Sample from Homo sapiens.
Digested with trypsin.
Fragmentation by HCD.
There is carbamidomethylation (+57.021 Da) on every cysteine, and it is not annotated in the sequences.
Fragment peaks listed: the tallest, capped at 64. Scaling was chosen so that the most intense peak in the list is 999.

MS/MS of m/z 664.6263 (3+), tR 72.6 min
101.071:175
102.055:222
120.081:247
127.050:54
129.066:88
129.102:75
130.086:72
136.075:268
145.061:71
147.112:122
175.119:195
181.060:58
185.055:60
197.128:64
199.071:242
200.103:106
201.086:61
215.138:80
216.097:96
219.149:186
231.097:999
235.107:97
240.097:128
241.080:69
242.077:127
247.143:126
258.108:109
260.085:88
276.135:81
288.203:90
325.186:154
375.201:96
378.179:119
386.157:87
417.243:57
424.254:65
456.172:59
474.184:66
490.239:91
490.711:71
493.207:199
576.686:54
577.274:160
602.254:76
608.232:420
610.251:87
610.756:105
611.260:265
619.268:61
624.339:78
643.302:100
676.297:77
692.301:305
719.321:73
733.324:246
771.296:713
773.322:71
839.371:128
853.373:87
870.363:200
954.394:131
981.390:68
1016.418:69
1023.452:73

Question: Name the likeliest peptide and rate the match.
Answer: VFQSSTSQEQVYN[+0.9840]DCAK (99%)

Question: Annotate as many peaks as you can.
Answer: 147.112 -> y1, 378.179 -> y3, 493.207 -> y4, 608.232 -> y5, 771.296 -> y6, 870.363 -> y7, 247.143 -> b2, 375.201 -> b3, 129.102 -> y1-H2O, 130.086 -> y1-NH3, 981.390 -> y8-NH3, 490.711 -> y8-H2O++, 219.149 -> a2, 101.071 -> Imm-Q, 102.055 -> Imm-E, 120.081 -> Imm-F, 136.075 -> Imm-Y